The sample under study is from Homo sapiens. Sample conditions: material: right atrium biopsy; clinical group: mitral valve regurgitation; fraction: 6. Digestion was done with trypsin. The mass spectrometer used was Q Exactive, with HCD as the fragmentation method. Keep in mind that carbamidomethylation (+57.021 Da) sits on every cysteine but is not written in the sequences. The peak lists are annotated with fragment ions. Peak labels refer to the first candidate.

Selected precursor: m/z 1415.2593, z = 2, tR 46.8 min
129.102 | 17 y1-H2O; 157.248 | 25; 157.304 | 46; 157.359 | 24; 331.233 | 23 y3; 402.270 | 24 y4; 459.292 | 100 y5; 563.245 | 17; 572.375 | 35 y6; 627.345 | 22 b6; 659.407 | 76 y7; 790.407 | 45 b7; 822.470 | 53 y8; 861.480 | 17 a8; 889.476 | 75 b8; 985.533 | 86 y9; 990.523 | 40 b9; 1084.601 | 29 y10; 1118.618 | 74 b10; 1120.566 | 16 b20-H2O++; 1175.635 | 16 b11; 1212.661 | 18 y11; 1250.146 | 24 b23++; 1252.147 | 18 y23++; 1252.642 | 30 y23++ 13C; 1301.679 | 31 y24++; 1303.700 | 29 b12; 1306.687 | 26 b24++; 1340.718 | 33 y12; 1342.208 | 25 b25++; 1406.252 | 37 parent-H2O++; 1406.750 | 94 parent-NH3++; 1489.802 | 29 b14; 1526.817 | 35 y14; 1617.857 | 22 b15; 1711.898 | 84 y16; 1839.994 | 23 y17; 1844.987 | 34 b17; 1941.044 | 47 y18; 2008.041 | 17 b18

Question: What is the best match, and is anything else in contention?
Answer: VKVGNEYVTKGQSVQQVYYSIGALAK
Certainty: 99%

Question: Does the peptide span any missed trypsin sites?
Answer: Yes, 2: after K2 and K10.

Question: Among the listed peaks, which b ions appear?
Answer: b6, b7, b8, b9, b10, b11, b12, b14, b15, b17, b18, b23, b24 and b25.